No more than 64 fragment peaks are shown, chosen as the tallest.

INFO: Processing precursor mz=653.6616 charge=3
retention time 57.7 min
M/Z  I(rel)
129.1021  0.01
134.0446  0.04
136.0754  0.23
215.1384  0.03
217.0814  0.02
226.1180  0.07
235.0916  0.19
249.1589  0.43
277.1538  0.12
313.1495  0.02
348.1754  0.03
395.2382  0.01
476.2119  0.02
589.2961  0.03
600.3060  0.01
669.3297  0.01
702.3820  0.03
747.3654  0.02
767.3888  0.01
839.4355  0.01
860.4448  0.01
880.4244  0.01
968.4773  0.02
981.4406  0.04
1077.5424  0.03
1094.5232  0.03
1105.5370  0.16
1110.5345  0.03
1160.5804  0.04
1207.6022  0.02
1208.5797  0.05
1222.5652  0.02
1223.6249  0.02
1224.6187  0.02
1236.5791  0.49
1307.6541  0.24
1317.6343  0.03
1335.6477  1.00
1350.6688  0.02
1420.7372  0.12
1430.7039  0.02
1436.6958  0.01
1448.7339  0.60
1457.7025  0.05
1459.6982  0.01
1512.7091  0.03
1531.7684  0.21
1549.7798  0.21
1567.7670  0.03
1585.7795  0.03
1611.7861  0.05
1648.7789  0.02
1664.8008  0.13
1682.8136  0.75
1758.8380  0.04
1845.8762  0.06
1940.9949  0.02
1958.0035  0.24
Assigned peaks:
134.0446	y1
136.0754	imm(Y)
217.0814	y2-H2O
235.0916	y2
249.1589	a2
277.1538	b2
313.1495	internal-PQS
348.1754	y3
476.2119	internal-PQSY
589.2961	b5
702.3820	internal-PQSYLI
981.4406	y8
1094.5232	y9
1207.6022	y10
1457.7025	y12
1611.7861	b13
1664.8008	y14-H2O
1682.8136	y14
Proposed sequence: YLPQSYLIHEHMVITD (very strong, 99%)
Molecular formula: C90H135N21O26S
Calculated mass: 1957.9608 Da
From protein: Integral membrane protein 2B (ITM2B, Q3T0P7)
Position in protein: 192-207
Protein's organism: Bos taurus
Observed mass: 1957.963 Da

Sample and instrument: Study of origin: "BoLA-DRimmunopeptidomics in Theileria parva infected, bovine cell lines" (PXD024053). Source species: Bos taurus. No enzymatic digestion preceded the measurement of these peptides.